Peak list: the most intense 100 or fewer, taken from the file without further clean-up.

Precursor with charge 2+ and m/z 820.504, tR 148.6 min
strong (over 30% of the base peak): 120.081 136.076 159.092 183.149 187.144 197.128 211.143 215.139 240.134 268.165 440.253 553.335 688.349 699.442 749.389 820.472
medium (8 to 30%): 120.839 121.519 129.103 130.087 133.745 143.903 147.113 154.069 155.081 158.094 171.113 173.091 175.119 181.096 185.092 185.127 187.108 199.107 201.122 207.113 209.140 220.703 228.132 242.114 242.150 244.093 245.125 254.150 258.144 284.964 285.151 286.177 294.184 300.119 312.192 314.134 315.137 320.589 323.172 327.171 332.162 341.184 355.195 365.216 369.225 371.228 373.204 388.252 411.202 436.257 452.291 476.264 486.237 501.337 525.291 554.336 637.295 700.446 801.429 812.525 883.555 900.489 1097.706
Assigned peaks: y1 = 147.113, y3 = 388.252, y4 = 501.337, y6 = 699.442, y7 = 812.525, y8 = 883.555, y10 = 1097.706, b2 = 215.139, b3 = 286.177, b4 = 373.204, y1-H2O = 129.103, y1-NH3 = 130.087, y3-NH3 = 371.228, b2-H2O = 197.128, b3-H2O = 268.165, b4-H2O = 355.195, a2 = 187.144, internal-ASV-H2O = 240.134, internal-ASV = 258.144, internal-LPT-H2O = 294.184, internal-LPT = 312.192, internal-PTIQ = 440.253, internal-PTIQI = 553.335, internal-PTIQI iso1 = 554.336, y6 iso1 = 700.446
Hits:
1) LTASVATIALPTIQIK (prob. 0.99)
Monoisotopic mass: 1638.9920 Da
Matched intensity: 43%
Bonds covered: 10 of 15
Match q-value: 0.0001
Source protein: DNA binding HTH domain-containing protein (PMI0739, B4ET51)
Organism: Proteus mirabilis
Neutral mass: 1638.993 Da

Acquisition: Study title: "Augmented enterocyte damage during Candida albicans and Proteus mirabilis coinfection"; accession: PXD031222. Species in the dataset: Candida albicans and Proteus mirabilis HI4320. Conditions of this sample: strain: HI4320; medium: KBM cell culture medium; treatment: none (unconditioned medium); time: 5 h. Protease for the digest: trypsin. Instrument for these spectra: Q Exactive HF.